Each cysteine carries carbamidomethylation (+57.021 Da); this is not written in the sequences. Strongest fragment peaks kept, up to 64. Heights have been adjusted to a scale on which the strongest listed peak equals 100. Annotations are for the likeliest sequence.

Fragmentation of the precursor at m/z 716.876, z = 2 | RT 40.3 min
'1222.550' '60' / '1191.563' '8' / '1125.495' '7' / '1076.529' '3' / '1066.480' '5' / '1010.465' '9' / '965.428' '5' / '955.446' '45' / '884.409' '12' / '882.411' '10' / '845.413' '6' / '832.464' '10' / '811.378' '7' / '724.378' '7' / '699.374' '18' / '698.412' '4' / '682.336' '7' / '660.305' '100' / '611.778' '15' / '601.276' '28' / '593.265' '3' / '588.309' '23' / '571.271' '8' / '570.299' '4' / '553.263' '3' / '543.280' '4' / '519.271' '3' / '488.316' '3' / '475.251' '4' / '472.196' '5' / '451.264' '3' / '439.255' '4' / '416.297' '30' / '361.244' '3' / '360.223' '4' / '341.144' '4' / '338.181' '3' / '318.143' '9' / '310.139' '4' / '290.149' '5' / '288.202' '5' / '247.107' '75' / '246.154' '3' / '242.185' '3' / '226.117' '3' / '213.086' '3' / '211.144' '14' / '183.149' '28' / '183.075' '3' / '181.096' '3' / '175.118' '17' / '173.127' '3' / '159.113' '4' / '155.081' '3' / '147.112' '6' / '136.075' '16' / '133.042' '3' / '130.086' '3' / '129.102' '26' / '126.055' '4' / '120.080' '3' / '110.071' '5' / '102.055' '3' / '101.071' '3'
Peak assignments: {"102.055": "immonium E", "136.075": "immonium Y", "175.118": "y1", "242.185": "b2", "601.276": "b5", "832.464": "y7", "1076.529": "y9", "1191.563": "y10"}
Best hit: LKDDEPLYIGNR (25%)

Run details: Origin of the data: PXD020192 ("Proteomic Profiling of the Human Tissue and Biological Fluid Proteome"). Source species: Homo sapiens. Experimental condition: material: frontal cortex; clinical group: normal. The sample was digested using trypsin. Fragmentation was carried out by HCD, with Q Exactive HF as the instrument.